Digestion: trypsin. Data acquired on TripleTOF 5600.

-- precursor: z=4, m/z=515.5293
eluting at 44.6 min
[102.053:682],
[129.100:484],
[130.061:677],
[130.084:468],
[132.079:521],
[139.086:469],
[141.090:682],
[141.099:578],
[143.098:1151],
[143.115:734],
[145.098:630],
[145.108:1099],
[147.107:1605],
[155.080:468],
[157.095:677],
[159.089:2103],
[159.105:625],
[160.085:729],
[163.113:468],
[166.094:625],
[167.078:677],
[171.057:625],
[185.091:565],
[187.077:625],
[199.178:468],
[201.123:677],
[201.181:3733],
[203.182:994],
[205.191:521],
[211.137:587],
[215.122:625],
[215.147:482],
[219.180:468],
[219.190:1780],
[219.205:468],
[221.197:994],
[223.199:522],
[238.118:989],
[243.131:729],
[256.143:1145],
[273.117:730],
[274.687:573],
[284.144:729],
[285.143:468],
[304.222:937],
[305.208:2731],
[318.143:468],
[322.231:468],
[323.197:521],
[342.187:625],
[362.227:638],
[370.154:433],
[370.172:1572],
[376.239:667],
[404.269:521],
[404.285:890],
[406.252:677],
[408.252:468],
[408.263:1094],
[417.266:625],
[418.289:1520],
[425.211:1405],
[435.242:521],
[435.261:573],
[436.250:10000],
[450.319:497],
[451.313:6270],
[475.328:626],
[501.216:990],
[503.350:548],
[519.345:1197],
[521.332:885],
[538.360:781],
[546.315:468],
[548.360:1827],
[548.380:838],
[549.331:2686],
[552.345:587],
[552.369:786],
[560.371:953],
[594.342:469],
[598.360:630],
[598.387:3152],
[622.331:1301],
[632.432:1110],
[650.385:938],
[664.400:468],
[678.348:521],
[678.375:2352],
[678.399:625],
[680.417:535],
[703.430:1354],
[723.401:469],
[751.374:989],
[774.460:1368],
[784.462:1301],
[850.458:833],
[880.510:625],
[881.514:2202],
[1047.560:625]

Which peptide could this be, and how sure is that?
1. [iTRAQ8plex]-MLEPSANMPWFK[iTRAQ8plex]: 0.99

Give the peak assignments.
102.053 E immonium, 159.089 W immonium, 273.117 int SAN, 305.208 tag ion, 370.172 int PSAN, 408.263 a1, 436.250 b1, 451.313 y1, 521.332 a2, 549.331 b2, 598.387 y2, 650.385 a3, 678.375 b3, 784.462 y3, 881.514 y4, 1047.560 b7

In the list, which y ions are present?
y1, y2, y3 and y4.

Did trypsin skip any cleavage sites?
Zero missed sites.

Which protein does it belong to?
Elongation factor 1-alpha 1 (Eef1a1, P10126), residues 201 to 212 (other genes whose proteins hold it: 1).

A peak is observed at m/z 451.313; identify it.
At m/z 451.313: y1, corresponding to the last residue (K), charge 1+.